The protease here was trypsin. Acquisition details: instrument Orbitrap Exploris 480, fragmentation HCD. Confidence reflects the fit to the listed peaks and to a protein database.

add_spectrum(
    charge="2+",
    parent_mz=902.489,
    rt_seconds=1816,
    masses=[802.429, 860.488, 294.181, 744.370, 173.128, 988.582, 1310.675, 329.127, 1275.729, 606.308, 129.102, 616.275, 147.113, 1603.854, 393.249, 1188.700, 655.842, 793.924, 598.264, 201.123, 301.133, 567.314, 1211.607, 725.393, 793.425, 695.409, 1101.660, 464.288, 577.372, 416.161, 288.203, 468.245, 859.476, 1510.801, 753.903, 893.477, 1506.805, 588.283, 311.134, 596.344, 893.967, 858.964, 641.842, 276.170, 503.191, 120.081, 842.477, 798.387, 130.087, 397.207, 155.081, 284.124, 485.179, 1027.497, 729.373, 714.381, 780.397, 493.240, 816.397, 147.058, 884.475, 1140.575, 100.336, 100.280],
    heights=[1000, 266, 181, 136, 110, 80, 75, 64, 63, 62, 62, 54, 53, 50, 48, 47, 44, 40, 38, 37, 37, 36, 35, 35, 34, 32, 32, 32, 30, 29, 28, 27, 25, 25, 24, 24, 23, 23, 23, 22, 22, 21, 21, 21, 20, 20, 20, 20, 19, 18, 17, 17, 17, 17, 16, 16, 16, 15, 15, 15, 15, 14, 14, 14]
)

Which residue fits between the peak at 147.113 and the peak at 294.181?
The observed gap, 147.068, agrees with the residue mass of phenylalanine (F), 147.068.

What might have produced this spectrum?
1) SLPGC[Propionamide]SSLKPGELAVFK (probable, 90%)

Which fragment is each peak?
147.113 is y1 | 294.181 is y2 | 393.249 is y3 | 464.288 is y4 | 577.372 is y5 | 860.488 is y8 | 988.582 is y9 | 1101.660 is y10 | 1188.700 is y11 | 1275.729 is y12 | 725.393 is y13^2 | 1506.805 is y14 | 753.903 is y14^2 | 1603.854 is y15 | 802.429 is y15^2 | 858.964 is y16^2 | 201.123 is b2 | 616.275 is b6 | 816.397 is b8 | 1510.801 is b15 | 129.102 is y1-H2O | 130.087 is y1-NH3 | 276.170 is y2-H2O | 842.477 is y8-H2O | 793.425 is y15-H2O^2 | 598.264 is b6-H2O | 798.387 is b8-H2O | 173.128 is a2 | 588.283 is a6 | 893.477 is parent-H2O^2 | 893.967 is parent-NH3^2 | 155.081 is int PG | 284.124 is int PGE | 329.127 is int PGC[Propionamide] | 397.207 is int PGEL | 416.161 is int PGC[Propionamide]S | 468.245 is int PGELA | 503.191 is int PGC[Propionamide]SS | 567.314 is int PGELAV | 120.081 is imm(F) | 793.924 is y15-H2O^2 isotope

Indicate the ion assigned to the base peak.
The m/z 802.429 peak is y15^2, meaning the last 15 residues (PGCSSLKPGELAVFK), charge 2+.